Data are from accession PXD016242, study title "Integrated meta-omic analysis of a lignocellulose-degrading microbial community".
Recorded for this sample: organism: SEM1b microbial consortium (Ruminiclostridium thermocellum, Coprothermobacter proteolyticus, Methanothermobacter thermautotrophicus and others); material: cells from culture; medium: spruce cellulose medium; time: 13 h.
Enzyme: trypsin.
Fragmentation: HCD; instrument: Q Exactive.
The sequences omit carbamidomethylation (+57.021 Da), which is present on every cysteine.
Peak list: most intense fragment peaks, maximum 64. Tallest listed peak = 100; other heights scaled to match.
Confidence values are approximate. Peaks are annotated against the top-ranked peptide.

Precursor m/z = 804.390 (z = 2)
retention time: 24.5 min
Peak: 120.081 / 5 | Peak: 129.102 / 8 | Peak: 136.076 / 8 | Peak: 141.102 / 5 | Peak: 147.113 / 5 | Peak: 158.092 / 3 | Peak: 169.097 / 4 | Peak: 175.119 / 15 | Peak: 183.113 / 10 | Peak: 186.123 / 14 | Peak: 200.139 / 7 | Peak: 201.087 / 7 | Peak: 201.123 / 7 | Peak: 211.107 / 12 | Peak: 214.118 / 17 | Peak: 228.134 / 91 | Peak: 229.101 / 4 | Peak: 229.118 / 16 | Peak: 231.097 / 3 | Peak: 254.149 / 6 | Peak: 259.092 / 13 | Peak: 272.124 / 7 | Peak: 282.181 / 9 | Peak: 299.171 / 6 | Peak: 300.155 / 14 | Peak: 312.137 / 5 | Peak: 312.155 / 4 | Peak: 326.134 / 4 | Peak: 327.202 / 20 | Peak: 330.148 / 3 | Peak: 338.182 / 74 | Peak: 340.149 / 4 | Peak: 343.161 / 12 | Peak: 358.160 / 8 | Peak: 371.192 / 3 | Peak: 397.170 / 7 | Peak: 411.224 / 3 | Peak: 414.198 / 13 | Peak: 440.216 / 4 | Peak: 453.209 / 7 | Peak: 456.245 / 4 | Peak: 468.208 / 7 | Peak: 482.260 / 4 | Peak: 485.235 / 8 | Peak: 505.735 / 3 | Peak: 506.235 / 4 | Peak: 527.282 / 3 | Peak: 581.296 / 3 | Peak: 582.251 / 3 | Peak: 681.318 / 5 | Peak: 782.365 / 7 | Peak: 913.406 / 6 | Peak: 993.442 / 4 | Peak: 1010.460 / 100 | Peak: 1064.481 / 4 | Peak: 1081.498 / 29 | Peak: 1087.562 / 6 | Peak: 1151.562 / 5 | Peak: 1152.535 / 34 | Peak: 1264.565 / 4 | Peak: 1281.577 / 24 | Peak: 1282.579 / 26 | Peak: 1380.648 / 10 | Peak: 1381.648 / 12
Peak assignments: 175.119: y1, 338.182: y2, 453.209: y3, 582.251: y4, 681.318: y5, 782.365: y6, 913.406: y7, 1010.460: y8, 505.735: y8^2, 1081.498: y9, 1152.535: y10, 1281.577: y11, 1380.648: y12, 228.134: b2, 327.202: b3, 456.245: b4, 527.282: b5, 158.092: y1-NH3, 993.442: y8-NH3, 211.107: b2-NH3, 581.296: b6-NH3, 200.139: a2, 141.102: int AP-CO, 169.097: int AP, 183.113: int TV-H2O, 186.123: int NV-CO, 201.087: int EA, 201.123: int TV, 214.118: int NV, 229.101: int PM, 229.118: int VE, 272.124: int EAA, 300.155: int VEA, 312.137: int PMT-H2O, 330.148: int PMT, 343.161: int NVE, 371.192: int VEAA, 414.198: int NVEA, 136.076: imm(Y), 506.235: y8^2+i, 1282.579: y11+i, 1381.648: y12+i
Peptide candidates: {"INVEAAPMTVEDYR": "99%"}
Modified residues: none
Formula: C69H110N18O24S
Calculated mass: 1606.7661 Da
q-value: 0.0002
Protein match: Biotin and thiamin synthesis associated (Cthe_0654, A3DD60)
Protein positions: 162-175
Taxon: Acetivibrio thermocellus
Measured neutral mass: 1606.765 Da